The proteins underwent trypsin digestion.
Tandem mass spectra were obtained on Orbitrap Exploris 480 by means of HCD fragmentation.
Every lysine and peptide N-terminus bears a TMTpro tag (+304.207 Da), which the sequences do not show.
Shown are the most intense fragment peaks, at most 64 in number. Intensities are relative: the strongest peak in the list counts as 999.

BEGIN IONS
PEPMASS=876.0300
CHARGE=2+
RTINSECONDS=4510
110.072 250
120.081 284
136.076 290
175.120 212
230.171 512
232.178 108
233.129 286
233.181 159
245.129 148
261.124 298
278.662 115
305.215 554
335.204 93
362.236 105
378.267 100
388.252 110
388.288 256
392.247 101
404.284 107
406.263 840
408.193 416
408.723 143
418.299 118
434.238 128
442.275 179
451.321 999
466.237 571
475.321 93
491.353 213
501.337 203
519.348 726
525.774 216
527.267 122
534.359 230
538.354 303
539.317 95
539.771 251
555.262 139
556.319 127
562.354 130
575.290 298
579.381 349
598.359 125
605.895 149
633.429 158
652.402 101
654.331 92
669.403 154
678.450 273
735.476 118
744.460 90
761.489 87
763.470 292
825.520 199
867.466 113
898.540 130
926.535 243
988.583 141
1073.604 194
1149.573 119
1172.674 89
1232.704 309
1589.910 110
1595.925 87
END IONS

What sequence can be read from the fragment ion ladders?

Taking the precursor at m/z 876.0300 with its charge of 2+, we get a neutral mass of 1750.045 Da.

With water plus a proton (19.018) as the starting point, the y ladder from the C-terminus reads:
y1 451.321: +432.303 = K(+304.21)
y2 579.381: +128.060 = Q
y3 678.450: +99.069 = V
y4 825.520: +147.070 = F
y5 988.583: +163.063 = Y
y7 1232.704: +244.121 = a gap that may be F + P, or L/I + M (this step gives no order)
MH+ minus the last y ion: 518.35 = a gap that may be L/I + T, after taking off the terminal +304.21 (this step gives no order)

Here is the b series, read from the N-terminus and starting from a proton (1.007):
b1 406.263: +405.256 = T with the terminal +304.21
b2 519.348: +113.085 = L/I
b4 763.470: +244.122 = a gap that may be F + P, or L/I + M (this step gives no order)
b5 926.535: +163.065 = Y
b6 1073.604: +147.069 = F
b7 1172.674: +99.070 = V
Subtracting water and the last b ion from MH+: 560.37 = a gap that may be K(+304.21) + Q (this step gives no order)

What the steps support is TL(244.122 Da)YFVQK; they leave the rest open. Leu and Ile weigh the same, so both are written L.

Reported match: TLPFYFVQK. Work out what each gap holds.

PF weighs 244.121, for the gap of 244.122.
The whole peptide comes to 1750.031 Da, against 1750.045 measured.

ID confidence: 99%
Assigned peaks: y1 = 451.321, y2 = 579.381, y3 = 678.450, y4 = 825.520, y5 = 988.583, y7 = 1232.704, b1 = 406.263, b2 = 519.348, b4 = 763.470, b5 = 926.535, b6 = 1073.604, b7 = 1172.674, y2-NH3 = 562.354, b2-H2O = 501.337, a1 = 378.267, a2 = 491.353, a4 = 735.476, a5 = 898.540, internal PF = 245.129, internal PFY = 408.193, internal PFYF = 555.262, internal PFYFV = 654.331, imm. F = 120.081, imm. Y = 136.076, intact tag = 305.215